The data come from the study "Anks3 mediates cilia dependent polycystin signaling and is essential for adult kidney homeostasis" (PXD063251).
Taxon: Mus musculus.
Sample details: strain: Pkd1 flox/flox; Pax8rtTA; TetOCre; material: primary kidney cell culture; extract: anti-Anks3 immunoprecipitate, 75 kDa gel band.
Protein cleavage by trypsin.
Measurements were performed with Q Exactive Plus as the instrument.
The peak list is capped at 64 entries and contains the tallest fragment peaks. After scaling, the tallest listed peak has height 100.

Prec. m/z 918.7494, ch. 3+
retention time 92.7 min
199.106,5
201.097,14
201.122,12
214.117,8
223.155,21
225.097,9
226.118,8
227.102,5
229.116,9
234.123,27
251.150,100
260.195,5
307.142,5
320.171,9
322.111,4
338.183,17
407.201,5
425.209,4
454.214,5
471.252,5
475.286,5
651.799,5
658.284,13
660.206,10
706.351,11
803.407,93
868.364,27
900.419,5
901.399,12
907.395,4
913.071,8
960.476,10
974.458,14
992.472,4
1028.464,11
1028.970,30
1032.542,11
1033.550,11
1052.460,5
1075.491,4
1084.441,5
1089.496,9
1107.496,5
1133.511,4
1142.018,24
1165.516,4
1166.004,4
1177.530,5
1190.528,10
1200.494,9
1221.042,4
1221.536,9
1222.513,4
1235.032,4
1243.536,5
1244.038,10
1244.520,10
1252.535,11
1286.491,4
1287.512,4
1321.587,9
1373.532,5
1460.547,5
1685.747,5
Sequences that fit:
* LHSSPQMAAQHNMVDDGSGGVEIW(+31.99)R (0.30)
Neutral mass: 2753.226 Da
Fragment ions:
ion	m/z
b_2	251.150
a_2	223.155
b_3	338.183
y_9-H2O	974.458
b_17-H2O²⁺	901.399
y_23²⁺	1252.535
y_23-NH3²⁺	1244.038
y_10-H2O	1089.496
y_22-NH3²⁺	1200.494
y_12	1321.587
b_3-H2O	320.171
parent-NH3³⁺	913.071
internal GGV	214.117
y_15-H2O	1685.747
y_10	1107.496
y_23-H2O²⁺	1243.536
b_4-H2O	407.201
b_12²⁺	651.799
y_11	1222.513
b_4	425.209
y_16-H2O²⁺	907.395
y_9	992.472
y_21²⁺	1165.516